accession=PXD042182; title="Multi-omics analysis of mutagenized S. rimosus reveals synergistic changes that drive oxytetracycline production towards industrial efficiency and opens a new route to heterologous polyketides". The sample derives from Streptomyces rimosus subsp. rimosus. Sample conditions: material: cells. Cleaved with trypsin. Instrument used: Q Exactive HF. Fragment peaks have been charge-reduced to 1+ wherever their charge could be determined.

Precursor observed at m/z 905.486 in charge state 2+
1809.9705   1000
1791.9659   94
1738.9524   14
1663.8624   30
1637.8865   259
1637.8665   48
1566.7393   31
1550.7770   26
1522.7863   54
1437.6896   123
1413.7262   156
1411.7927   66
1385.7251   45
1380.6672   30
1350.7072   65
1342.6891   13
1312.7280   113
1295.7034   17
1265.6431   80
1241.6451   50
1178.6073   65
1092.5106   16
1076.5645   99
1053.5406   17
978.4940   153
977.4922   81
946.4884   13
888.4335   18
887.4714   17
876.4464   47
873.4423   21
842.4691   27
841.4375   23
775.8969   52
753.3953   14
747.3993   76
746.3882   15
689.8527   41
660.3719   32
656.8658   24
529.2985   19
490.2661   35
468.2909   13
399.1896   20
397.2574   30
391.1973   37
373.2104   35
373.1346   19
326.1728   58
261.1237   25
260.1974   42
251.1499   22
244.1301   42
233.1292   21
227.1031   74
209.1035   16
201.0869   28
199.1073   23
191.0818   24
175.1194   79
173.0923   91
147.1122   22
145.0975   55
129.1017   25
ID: ATPEVPLRPYMSAHLK
Conf.: 0.99
Formula: C82H132N22O22S
Cleavages seen: 9 of 15
Protein's organism: Streptomyces rimosus
Residues whose order the peaks leave open: P3-E4, P6-R8, P9-S12
Explained peaks: 129.1017 = y1-H2O+, 145.0975 = a2+, 147.1122 = y1+, 173.0923 = b2+, 260.1974 = y2+, 326.1728 = int PEV, 397.2574 = y3+, 399.1896 = b4+, 468.2909 = y4+, 656.8658 = y11++, 775.8969 = b14++, 946.4884 = y8+, 1295.7034 = y11-NH3+, 1312.7280 = y11+, 1342.6891 = b12+, 1385.7251 = a13+, 1411.7927 = y12+, 1413.7262 = b13+, 1522.7863 = a14+, 1550.7770 = b14+, 1637.8865 = y14+, 1663.8624 = b15+, 1738.9524 = y15+, 1809.9705 = p+